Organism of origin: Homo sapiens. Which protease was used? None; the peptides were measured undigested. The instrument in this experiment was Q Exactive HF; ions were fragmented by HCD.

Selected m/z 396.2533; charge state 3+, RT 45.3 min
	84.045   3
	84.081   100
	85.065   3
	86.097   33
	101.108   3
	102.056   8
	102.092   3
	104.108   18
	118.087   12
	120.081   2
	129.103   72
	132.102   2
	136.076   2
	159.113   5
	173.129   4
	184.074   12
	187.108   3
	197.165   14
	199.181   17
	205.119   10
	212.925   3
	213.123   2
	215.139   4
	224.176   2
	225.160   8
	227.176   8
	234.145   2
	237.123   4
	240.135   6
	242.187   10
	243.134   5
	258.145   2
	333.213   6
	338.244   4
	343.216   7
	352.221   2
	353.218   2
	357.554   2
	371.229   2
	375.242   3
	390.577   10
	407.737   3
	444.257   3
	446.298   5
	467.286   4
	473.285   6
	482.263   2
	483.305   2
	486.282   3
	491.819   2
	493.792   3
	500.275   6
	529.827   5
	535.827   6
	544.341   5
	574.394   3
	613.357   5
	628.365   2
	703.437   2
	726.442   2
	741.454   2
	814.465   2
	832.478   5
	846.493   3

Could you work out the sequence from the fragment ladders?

The precursor sits at m/z 396.2533 with charge 3+, so the neutral mass is 1185.738 Da.

y ions: C-terminus first, starting mass water plus a proton (19.018):
y1 118.087: +99.069 = V
y2 205.119: +87.032 = S
y3 333.213: +128.094 = K
y4 446.298: +113.085 = L/I
y5 574.394: +128.096 = K
y6 703.437: +129.043 = E
y7 832.478: +129.041 = E
Subtract the last y ion from the whole peptide (MH+): 354.27 = residues left unassigned

Take a proton (1.007) as the start and read the b series from the N-terminus:
b2 242.187: +241.180 = tentatively K + L/I, order unknown
b? 613.357: +371.170 = residues left unassigned
b? 741.454: +128.097 = K

The complement of y 832.478 lies 113.09 from b 242.187: L/I

Putting the steps together: [gap 241.180]LEEKLKSV. This is not a full sequence. Any L could be I.

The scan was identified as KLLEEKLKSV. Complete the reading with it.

- KL: calculated 241.179, observed 241.180
Peptide mass: 1185.733 Da (calculated).

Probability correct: 99%
Peak identities: E-H2O immonium = 84.045, K-NH3 immonium = 84.081, L/I immonium = 86.097, a1 = 101.108, E immonium = 102.056, y1 = 118.087, y2-H2O = 187.108, y2 = 205.119, y4-NH3²⁺ = 215.139, b2-H2O = 224.176, b2-NH3 = 225.160, b4-NH3²⁺ = 234.145, b2 = 242.187, y3 = 333.213, b3-NH3 = 338.244, y6-H2O²⁺ = 343.216, y6²⁺ = 352.221, b6²⁺ = 371.229, precursor-NH3³⁺ = 390.577, y7-H2O²⁺ = 407.737, y4 = 446.298, b4-NH3 = 467.286, y8²⁺ = 473.285, b8-NH3²⁺ = 483.305, b8²⁺ = 491.819, int(LEEK) = 500.275, y9²⁺ = 529.827, y5 = 574.394, b5 = 613.357, y6 = 703.437, b6 = 741.454, y7-H2O = 814.465, y7 = 832.478